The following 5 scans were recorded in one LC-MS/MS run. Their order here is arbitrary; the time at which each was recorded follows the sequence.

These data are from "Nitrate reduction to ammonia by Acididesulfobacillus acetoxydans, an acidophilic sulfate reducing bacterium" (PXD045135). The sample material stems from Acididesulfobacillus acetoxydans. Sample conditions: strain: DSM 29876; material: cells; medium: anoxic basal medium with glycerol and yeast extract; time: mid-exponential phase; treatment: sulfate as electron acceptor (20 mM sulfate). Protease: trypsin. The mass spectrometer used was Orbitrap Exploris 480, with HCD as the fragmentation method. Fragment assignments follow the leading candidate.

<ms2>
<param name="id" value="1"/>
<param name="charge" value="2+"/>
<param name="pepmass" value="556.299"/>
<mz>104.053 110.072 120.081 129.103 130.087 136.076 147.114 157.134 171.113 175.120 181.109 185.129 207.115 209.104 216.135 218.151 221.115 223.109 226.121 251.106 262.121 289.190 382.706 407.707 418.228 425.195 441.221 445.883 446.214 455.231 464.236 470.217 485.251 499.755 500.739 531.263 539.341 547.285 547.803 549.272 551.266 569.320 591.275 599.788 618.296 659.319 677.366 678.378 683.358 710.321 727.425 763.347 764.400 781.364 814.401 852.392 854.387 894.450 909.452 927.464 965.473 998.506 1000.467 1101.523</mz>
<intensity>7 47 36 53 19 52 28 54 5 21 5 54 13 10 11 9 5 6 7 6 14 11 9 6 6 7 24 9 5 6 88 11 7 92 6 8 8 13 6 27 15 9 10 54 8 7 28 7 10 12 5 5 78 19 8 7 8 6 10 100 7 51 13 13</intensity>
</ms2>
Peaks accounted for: 927.464 (y8), 499.755 (y9++), 464.236 (y8++), 764.400 (y7), 157.134 (a2), 185.129 (b2), 129.103 (y1-H2O), 136.076 (Y immonium), 998.506 (y9), 147.114 (y1), 677.366 (y6), 549.272 (y5), 130.087 (y1-NH3), 547.285 (parent-H2O++), 216.135 (int(SK)), 289.190 (y3), 909.452 (y8-H2O), 382.706 (y7++), 218.151 (y2), 531.263 (y5-H2O), 965.473 (b9), 104.053 (M immonium), 894.450 (b8), 251.106 (int(YS)), 223.109 (int(YS-CO)), 418.228 (y4), 455.231 (y8-H2O++)
Leading candidate: IAYSKMEAAK
Match probability: 0.99
tR = 8.6 min

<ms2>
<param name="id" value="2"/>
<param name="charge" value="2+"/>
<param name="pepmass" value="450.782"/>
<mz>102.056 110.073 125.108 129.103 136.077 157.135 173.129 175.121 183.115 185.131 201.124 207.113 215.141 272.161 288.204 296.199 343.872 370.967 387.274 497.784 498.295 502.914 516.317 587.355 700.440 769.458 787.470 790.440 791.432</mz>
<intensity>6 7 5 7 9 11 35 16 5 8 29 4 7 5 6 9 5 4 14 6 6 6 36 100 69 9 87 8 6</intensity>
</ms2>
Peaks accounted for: 587.355 (y5), 787.470 (y7), 700.440 (y6), 516.317 (y4), 173.129 (a2), 201.124 (b2), 175.121 (y1), 387.274 (y3), 157.135 (int(LA-CO)), 769.458 (y7-H2O), 296.199 (b3-H2O), 185.131 (int(LA)), 288.204 (y2), 102.056 (E immonium), 272.161 (int(SLA)), 183.115 (b2-H2O)
Leading candidate: LSLAEVLR
Match probability: 0.99
tR = 30.4 min

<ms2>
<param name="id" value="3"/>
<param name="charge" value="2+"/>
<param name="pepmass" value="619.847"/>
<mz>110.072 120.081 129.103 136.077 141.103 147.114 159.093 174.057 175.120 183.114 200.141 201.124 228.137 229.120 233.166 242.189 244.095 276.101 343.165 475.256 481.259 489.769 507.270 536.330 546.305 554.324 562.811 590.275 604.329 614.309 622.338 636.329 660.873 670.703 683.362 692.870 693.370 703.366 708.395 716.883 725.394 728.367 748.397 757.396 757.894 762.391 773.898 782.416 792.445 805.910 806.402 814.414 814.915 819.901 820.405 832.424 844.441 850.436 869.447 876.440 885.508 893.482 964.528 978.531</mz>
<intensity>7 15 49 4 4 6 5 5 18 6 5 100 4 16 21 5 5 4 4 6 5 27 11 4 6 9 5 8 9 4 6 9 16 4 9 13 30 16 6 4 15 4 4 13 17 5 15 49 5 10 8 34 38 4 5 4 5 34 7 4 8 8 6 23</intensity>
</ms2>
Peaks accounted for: 201.124 (y2-NH3), 129.103 (y1-H2O), 850.436 (y7), 489.769 (y8++), 978.531 (y8), 233.166 (a2), 703.366 (y6), 120.081 (F immonium), 893.482 (b7), 475.256 (y4), 147.114 (y1), 481.259 (y8-NH3++), 200.141 (y2-H2O), 536.330 (b4), 832.424 (y7-H2O)
Leading candidate: FLKFLDEQAK
Match probability: 0.99
tR = 24.1 min

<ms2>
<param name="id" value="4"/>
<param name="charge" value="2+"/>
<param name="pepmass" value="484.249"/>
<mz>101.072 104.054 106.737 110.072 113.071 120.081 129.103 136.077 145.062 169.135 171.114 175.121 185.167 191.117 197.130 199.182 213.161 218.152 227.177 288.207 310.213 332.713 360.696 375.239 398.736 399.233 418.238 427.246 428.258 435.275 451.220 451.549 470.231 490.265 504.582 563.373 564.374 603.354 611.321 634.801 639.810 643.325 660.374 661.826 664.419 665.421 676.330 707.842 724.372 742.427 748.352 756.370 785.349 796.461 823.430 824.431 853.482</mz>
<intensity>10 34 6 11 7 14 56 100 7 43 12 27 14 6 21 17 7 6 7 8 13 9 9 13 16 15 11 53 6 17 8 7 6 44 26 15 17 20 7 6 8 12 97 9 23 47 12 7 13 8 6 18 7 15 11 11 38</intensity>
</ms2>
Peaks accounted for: 136.077 (Y immonium), 660.374 (y6), 490.265 (y4), 175.121 (y1), 603.354 (y5), 375.239 (y3), 824.431 (y7 isotope), 823.430 (y7), 145.062 (b2)
Leading candidate: GSYGIDISR
Match probability: 0.99
tR = 19.6 min

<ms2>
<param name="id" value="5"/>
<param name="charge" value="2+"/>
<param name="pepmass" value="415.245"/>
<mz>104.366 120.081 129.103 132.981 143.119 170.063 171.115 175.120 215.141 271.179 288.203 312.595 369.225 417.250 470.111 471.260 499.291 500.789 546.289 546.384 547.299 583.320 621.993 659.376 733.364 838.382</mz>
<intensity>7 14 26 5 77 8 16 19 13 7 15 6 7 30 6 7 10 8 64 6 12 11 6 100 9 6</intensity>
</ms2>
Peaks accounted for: 659.376 (y5), 143.119 (a2), 546.289 (y4), 417.250 (y3), 175.120 (y1), 171.115 (b2), 288.203 (y2), 271.179 (y2-NH3)
Leading candidate: GIIEEIR
Match probability: 0.99
tR = 20.7 min